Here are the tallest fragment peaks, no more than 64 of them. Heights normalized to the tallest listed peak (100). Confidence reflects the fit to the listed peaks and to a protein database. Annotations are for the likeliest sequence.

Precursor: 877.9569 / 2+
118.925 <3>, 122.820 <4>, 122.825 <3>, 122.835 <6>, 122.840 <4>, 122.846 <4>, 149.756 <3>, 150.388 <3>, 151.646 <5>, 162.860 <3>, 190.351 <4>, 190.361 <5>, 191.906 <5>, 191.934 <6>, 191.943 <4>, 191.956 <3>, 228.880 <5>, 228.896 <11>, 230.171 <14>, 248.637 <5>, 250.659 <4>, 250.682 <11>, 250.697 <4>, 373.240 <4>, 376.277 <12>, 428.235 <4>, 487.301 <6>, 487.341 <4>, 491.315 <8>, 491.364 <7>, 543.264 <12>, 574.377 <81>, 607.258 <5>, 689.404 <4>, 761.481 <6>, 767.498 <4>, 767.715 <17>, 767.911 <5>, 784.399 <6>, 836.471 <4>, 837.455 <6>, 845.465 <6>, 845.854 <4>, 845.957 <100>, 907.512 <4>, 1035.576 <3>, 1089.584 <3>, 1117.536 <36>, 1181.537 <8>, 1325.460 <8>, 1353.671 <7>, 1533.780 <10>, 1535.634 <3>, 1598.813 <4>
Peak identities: prec-CH4SO 2+ at 845.957 | y3 at 574.377 | b8-CH4SO at 1117.536 | intact tag at 230.171 | b3-CH4SO at 543.264 | y1 at 376.277 | b8 at 1181.537 | b3 at 607.258 | y5 at 836.471 | b2-CH4SO at 428.235 | y6 at 907.512 | y4 at 689.404 | y7 at 1035.576
Match: (tmt)-M(ox)DDLQAFDPTK(tmt)
Conf.: 99%
Molecular formula: C71[13C]8H125N15[15N]2O25S; Precursor error: +1.7 ppm; Protein: Signal recognition particle receptor FtsY (ftsY, A0AB74IC83); Location: 307-317; Species: Lacticaseibacillus rhamnosus; Precursor neutral mass: 1753.899 Da; Residues whose order the peaks leave open: M1-D3, P9-T10

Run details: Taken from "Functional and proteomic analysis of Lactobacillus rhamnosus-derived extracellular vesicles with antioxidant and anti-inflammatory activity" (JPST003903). The sample is from Lacticaseibacillus rhamnosus. Conditions of this sample: strain: BS-Pro-8 (KCTC 15876BP); material: bacterial vesicles (extracellular vesicles and cell-derived vesicles, pooled); method: TMT 6-plex, nano-LC C18, Orbitrap Exploris 480; tmt channels: extracellular vesicles and cell-derived vesicles. The digesting enzyme was trypsin. Fragmentation used: HCD.